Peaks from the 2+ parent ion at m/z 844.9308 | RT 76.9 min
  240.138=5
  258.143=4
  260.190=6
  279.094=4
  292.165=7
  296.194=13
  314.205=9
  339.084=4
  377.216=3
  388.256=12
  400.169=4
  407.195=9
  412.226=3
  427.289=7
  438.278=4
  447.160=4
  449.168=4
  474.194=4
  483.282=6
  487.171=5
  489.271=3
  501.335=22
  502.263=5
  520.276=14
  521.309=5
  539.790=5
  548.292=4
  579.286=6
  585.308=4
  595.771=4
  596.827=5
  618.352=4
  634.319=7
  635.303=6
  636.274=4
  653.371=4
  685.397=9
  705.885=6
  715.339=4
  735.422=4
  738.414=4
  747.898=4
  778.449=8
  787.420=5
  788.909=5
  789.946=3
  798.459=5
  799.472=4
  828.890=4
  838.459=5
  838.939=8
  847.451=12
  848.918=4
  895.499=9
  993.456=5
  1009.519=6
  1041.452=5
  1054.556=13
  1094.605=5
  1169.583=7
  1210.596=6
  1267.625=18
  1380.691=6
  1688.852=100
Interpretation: DYKIDFEGISNFIK
Confidence: 99%
Lower-ranked matches: none found
Modifications: none | Elemental formula: C79H117N17O24 | Calculated mass: 1687.8457 Da | Precursor mass error: +0.8 ppm | Matched intensity: 37% | Bond coverage: 8 of 13 | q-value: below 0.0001 | Order taken from the database: F6-E7, G8-S10, N11-F12, I13-K14
Marked peaks:
  240.138=5 (?)
  258.143=4 (?)
  260.190=6 (?)
  279.094=4 (b2+)
  292.165=7 (?)
  296.194=13 (?)
  314.205=9 (?)
  339.084=4 (?)
  377.216=3 (?)
  388.256=12 (?)
  400.169=4 (?)
  407.195=9 (b3+)
  412.226=3 (?)
  427.289=7 (?)
  438.278=4 (?)
  447.160=4 (?)
  449.168=4 (?)
  474.194=4 (?)
  483.282=6 (?)
  487.171=5 (?)
  489.271=3 (?)
  501.335=22 (?)
  502.263=5 (b4-H2O+)
  520.276=14 (b4+)
  521.309=5 (y4+)
  539.790=5 (?)
  548.292=4 (?)
  579.286=6 (?)
  585.308=4 (?)
  595.771=4 (?)
  596.827=5 (?)
  618.352=4 (?)
  634.319=7 (?)
  635.303=6 (b5+)
  636.274=4 (?)
  653.371=4 (?)
  685.397=9 (?)
  705.885=6 (y12++)
  715.339=4 (b12++)
  735.422=4 (?)
  738.414=4 (?)
  747.898=4 (?)
  778.449=8 (y7+)
  787.420=5 (y13++)
  788.909=5 (?)
  789.946=3 (?)
  798.459=5 (?)
  799.472=4 (?)
  828.890=4 (?)
  838.459=5 (?)
  838.939=8 (?)
  847.451=12 (?)
  848.918=4 (?)
  895.499=9 (?)
  993.456=5 (?)
  1009.519=6 (?)
  1041.452=5 (?)
  1054.556=13 (y9+)
  1094.605=5 (?)
  1169.583=7 (y10+)
  1210.596=6 (?)
  1267.625=18 (?)
  1380.691=6 (?)
  1688.852=100 (p+)

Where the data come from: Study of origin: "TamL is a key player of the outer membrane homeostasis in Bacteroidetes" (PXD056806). The biological source of the sample is Flavobacterium johnsoniae. Recorded for this sample: medium: CYE medium. Digestion enzyme: trypsin. Instrument for these spectra: timsTOF Pro.